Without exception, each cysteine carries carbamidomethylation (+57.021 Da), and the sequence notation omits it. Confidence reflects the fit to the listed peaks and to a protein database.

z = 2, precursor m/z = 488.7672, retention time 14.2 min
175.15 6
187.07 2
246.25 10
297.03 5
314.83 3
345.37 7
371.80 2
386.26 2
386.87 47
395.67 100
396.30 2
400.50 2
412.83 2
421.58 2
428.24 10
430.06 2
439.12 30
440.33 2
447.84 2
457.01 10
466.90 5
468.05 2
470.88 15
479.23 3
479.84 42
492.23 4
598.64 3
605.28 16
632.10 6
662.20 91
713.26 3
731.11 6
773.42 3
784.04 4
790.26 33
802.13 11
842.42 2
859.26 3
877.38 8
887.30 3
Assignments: 175.15 [y1 +R], 246.25 [y2 +A], 345.37 [y3 +V], 492.23 [y4 +M[Oxidation]], 605.28 [y5 +L], 662.20 [y6 +G], 790.26 [y7 +Q], 395.67 [y7^2+], 877.38 [y8 +S], 439.12 [y8^2+], 187.07 [b2 +VS], 632.10 [b6], 731.11 [b7 +V], 802.13 [b8 +A], 773.42 [y7-NH3], 859.26 [y8-H2O], 297.03 [b3-H2O], 713.26 [b7-H2O], 479.84 [precursor-H2O^2+]
Sequences that fit:
#1 VSQGLM[Oxidation]VAR [very high, 99%]
Calculated monoisotopic mass: 975.5172 Da
Bond coverage: 8 of 8
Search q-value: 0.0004
Protein: Pyruvate kinase (C8U37_10753, A0A2T5ILI6)
Location: 236-244
Protein's organism: Trichococcus patagoniensis
Observed mass: 975.520 Da
Residues whose order the peaks leave open: none

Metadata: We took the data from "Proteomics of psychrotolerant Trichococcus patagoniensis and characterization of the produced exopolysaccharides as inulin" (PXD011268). Taxon: Trichococcus patagoniensis. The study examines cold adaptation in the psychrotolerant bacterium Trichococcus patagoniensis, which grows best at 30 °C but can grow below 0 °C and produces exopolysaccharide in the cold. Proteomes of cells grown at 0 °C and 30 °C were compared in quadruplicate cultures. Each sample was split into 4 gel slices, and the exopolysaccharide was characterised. Experimental condition: strain: DSM 18806T; material: cells; treatment: growth at 0 °C; extract: French press lysate, in-gel tryptic digest; fraction: gel slice b. Digest: trypsin. How were the spectra acquired? On LTQ Orbitrap, using CID. The fragment scans are low resolution (about ±0.5 m/z).